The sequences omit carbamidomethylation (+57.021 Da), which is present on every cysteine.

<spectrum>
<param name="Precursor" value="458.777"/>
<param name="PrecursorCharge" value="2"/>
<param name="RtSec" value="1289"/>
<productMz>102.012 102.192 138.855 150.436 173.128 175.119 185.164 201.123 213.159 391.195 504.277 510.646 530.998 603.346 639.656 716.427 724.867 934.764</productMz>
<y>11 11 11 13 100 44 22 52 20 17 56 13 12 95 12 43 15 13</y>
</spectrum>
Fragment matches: {"a2": 173.128, "y5": 603.346, "y4": 504.277, "b2": 201.123, "y1": 175.119, "y6": 716.427, "IV-CO internal": 185.164, "IV internal": 213.159, "y3": 391.195}
Best candidate: SLIVISER, confident, 99%
PTMs: none
Monoisotopic mass: 915.5389 Da
Bonds covered: 5 of 7
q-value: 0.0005
From protein: T-complex protein 1, zeta subunit (H312_01497, A0A059F1E3)
Species: Anncaliia algerae
Precursor neutral mass: 915.539 Da

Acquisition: The sample derives from Anncaliia algerae. Experimental condition: material: purified polar tubes from germinated spores; extract: sequential extract: 2.5% SDS, then 2.5% SDS with 100 mM DTT. Digestion enzyme: trypsin. Spectra were recorded on Q Exactive HF using HCD fragmentation.